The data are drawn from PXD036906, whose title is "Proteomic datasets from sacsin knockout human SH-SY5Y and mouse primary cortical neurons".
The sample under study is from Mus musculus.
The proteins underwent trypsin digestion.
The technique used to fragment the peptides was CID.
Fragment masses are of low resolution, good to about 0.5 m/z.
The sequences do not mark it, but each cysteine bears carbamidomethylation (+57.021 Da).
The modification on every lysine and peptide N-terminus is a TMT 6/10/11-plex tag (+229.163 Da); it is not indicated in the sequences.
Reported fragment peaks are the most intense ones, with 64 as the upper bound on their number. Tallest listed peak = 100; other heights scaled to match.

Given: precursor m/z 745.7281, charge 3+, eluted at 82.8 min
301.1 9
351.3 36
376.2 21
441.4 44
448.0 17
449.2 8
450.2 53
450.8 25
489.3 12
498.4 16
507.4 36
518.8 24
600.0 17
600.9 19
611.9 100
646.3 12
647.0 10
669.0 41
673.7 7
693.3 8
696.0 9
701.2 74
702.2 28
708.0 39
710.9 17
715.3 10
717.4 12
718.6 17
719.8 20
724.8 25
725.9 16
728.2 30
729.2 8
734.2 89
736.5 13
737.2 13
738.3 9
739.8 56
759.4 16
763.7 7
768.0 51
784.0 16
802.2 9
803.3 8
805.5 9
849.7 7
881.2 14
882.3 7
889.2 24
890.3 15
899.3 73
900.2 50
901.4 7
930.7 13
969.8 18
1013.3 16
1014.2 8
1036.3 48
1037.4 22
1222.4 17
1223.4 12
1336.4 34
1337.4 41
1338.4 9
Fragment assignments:
| m/z | ion |
|---|---|
| 376.2 | y1 |
| 489.3 | y2 |
| 701.2 | y4 |
| 351.3 | y4++ |
| 802.2 | y5 |
| 899.3 | y6 |
| 450.2 | y6++ |
| 1013.3 | y7 |
| 507.4 | y7++ |
| 600.0 | y8++ |
| 673.7 | y9++ |
| 647.0 | b4 |
| 889.2 | b6 |
| 1036.3 | b7 |
| 518.8 | b7++ |
| 1222.4 | b8 |
| 611.9 | b8++ |
| 1336.4 | b9 |
| 669.0 | b9++ |
| 717.4 | b10++ |
| 768.0 | b11++ |
| 930.7 | b14++ |
| 739.8 | precursor-H2O+++ |
| 702.2 | y4 isotope |
| 890.3 | b6 isotope |
| 900.2 | y6 isotope |
| 1014.2 | y7 isotope |
| 1037.4 | b7 isotope |
| 1223.4 | b8 isotope |
Sequence: TDNSEIFWNPTPDIK
Match confidence: 0.99
PTMs: only the fixed ones; Matched intensity: 59%; Cleavages seen: 9 of 14; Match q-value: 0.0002; Protein: Oxysterol-binding protein-related protein 8 (Osbpl8, B9EJ86); Residues: 650-664